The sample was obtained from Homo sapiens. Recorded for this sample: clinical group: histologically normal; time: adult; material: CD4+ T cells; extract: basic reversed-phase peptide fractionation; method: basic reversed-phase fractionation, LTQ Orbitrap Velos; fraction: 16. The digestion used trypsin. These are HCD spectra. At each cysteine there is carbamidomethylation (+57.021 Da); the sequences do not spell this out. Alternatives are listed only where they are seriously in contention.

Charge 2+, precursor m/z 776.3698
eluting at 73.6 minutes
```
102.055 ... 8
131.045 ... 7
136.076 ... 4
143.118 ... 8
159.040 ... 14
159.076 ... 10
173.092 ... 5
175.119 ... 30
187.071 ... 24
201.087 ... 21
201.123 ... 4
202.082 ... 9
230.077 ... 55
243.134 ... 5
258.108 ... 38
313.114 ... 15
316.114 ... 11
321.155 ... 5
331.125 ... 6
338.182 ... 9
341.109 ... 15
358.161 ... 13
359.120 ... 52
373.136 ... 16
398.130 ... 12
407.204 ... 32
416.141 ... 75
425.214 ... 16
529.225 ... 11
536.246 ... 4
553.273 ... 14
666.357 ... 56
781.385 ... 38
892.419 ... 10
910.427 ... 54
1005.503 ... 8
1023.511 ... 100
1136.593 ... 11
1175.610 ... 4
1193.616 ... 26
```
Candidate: [+43.0058]-DAEGILEDLQSYR
How sure: 0.99
Modified residues: carbamylation on the N-terminus | Formula: C65H102N18O26 | Intensity explained: 94% | Bond coverage: 12 of 12 | Protein's organism: Homo sapiens | Neutral mass: 1550.725 Da | Stretches of unproven order: none
Matched peaks:
```
102.055 ... 8 <immonium E>
131.045 ... 7 <a1>
136.076 ... 4 <immonium Y>
143.118 ... 8 <?>
159.040 ... 14 <b1>
159.076 ... 10 <EG-28 internal>
173.092 ... 5 <AE-28 internal>
175.119 ... 30 <y1>
187.071 ... 24 <EG internal>
201.087 ... 21 <AE internal>
201.123 ... 4 <?>
202.082 ... 9 <a2>
230.077 ... 55 <b2>
243.134 ... 5 <LE internal>
258.108 ... 38 <AEG internal>
313.114 ... 15 <?>
316.114 ... 11 <?>
321.155 ... 5 <y2-17>
331.125 ... 6 <a3>
338.182 ... 9 <y2>
341.109 ... 15 <b3-18>
358.161 ... 13 <LED internal>
359.120 ... 52 <b3>
373.136 ... 16 <?>
398.130 ... 12 <b4-18>
407.204 ... 32 <y3-18>
416.141 ... 75 <b4>
425.214 ... 16 <y3>
529.225 ... 11 <b5>
536.246 ... 4 <y4-17>
553.273 ... 14 <y4>
666.357 ... 56 <y5>
781.385 ... 38 <y6>
892.419 ... 10 <y7-18>
910.427 ... 54 <y7>
1005.503 ... 8 <y8-18>
1023.511 ... 100 <y8>
1136.593 ... 11 <y9>
1175.610 ... 4 <y10-18>
1193.616 ... 26 <y10>
```